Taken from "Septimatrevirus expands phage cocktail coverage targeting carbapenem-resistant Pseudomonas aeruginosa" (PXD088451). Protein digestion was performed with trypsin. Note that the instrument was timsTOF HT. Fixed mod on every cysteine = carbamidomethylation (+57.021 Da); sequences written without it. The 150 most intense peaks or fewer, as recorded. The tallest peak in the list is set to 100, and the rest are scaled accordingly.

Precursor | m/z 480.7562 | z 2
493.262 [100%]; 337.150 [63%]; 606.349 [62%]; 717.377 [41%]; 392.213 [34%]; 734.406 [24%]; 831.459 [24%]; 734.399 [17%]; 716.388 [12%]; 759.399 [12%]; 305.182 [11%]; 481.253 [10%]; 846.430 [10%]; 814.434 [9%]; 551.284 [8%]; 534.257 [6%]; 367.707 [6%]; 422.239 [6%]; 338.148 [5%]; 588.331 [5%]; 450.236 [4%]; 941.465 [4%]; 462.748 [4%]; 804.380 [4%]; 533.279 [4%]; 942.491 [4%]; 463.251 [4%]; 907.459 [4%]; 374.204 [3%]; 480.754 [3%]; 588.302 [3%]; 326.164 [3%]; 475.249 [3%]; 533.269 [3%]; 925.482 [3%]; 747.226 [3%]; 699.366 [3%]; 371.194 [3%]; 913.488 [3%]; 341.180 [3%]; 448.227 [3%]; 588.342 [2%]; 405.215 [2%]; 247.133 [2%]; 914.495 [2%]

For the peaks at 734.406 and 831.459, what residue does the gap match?
The spacing of 97.053 matches proline (P), whose residue mass is 97.053.

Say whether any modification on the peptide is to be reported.
None to report.

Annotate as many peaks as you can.
m/z 305.182: y3
m/z 392.213: y4
m/z 493.262: y5
m/z 247.133: y5++
m/z 606.349: y6
m/z 734.406: y7
m/z 367.707: y7++
m/z 831.459: y8
m/z 374.204: y4-H2O
m/z 475.249: y5-H2O
m/z 588.331: y6-H2O
m/z 716.388: y7-H2O
m/z 717.377: y7-NH3
m/z 814.434: y8-NH3
m/z 337.150: b3-H2O
m/z 450.236: b4-H2O
m/z 551.284: b5-H2O
m/z 480.754: precursor++

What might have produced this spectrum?
EPQLTSSAK
Chance of being right: 99%

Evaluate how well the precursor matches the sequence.
From the calculated m/z, 480.7535, an error of +5.7 ppm follows.

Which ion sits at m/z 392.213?
The peak at m/z 392.213 comes from y4, that is, the last 4 residues (SSAK), charge 1+.

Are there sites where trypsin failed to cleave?
None present.